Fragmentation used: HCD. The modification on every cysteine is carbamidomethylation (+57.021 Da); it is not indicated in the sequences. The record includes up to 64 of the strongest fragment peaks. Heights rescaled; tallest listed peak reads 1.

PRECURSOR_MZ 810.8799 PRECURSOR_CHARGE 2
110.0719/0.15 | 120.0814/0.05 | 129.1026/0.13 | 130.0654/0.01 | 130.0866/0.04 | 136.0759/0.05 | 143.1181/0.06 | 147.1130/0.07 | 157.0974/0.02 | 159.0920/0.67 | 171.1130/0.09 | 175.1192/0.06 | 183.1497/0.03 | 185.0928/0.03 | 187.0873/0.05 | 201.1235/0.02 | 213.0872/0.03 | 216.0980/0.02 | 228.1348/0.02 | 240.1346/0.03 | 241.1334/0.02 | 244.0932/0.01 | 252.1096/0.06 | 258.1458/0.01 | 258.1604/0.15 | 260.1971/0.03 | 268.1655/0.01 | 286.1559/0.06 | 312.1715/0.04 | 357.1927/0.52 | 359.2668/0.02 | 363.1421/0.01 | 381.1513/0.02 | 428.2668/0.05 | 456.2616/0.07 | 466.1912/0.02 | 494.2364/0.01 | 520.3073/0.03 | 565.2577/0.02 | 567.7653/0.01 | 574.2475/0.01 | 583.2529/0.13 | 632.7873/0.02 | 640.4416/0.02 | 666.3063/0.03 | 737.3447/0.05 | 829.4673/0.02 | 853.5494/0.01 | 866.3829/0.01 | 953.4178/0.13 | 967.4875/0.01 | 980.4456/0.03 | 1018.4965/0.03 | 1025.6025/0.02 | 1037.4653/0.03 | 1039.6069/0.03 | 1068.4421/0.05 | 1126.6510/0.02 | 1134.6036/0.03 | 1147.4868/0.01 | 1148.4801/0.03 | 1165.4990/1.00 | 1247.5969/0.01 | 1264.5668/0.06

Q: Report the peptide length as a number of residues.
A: Length: 14 residues.

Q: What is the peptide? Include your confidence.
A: AVWVPDSEATVCMR (99%)

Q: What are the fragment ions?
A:
a2+: 143.1181
imm(W): 159.0920
b2+: 171.1130
y1+: 175.1192
int PD-CO: 185.0928
int TV: 201.1235
int PD: 213.0872
int VW-CO: 258.1604
int VW: 286.1559
b3+: 357.1927
a4+: 428.2668
b4+: 456.2616
y3+: 466.1912
y4+: 565.2577
y10-H2O++: 574.2475
y10++: 583.2529
y11++: 632.7873
y5+: 666.3063
y6+: 737.3447
y7+: 866.3829
y8+: 953.4178
y9+: 1068.4421
y10-H2O+: 1147.4868
y10-NH3+: 1148.4801
y10+: 1165.4990
y11+: 1264.5668